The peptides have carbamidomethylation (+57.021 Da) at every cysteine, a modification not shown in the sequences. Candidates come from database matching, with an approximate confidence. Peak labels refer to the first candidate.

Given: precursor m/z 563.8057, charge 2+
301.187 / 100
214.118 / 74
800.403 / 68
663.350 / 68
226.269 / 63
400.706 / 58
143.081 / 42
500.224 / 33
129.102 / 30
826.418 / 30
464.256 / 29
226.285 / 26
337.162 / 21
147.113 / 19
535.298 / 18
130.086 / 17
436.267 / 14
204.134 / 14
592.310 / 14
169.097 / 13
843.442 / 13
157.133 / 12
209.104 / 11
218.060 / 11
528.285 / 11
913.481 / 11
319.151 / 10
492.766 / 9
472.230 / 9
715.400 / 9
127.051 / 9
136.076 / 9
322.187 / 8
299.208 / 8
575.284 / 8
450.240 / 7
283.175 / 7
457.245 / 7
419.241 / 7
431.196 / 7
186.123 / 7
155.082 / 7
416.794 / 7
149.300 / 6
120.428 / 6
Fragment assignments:
ion	m/z
y1	147.113
y2	204.134
y3	301.187
y5	592.310
y7	800.403
y7++	400.706
y8	913.481
y8++	457.245
y9++	492.766
y10++	528.285
b2	143.081
b3	214.118
b6	535.298
b7	663.350
b8	826.418
y1-H2O	129.102
y1-NH3	130.086
y3-H2O	283.175
y5-NH3	575.284
a3	186.123
internal PG	155.082
internal HA	209.104
internal AIH	322.187
internal HAQ	337.162
internal HAQY	500.224
Imm-Y	136.076
Possible identities: {"AAAIHAQYPGK": 0.99}
Chemical formula: C51H79N15O14
Theoretical neutral mass: 1125.5931 Da
Precursor mass error: +3.3 ppm
Share of listed intensity explained: 72%
Cleavages seen: 9 of 10
Observed mass: 1125.597 Da
Order not fixed by the main ion series: H5-A6

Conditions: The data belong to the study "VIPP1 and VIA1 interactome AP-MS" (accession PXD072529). The study covers Synechocystis sp. PCC 6803 and Chlamydomonas reinhardtii. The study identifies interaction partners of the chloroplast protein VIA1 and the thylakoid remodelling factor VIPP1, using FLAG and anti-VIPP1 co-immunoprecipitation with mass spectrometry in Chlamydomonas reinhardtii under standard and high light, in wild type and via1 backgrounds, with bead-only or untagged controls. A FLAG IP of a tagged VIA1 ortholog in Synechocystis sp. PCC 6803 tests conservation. The peptides result from digestion with trypsin. How were the ions fragmented? By HCD.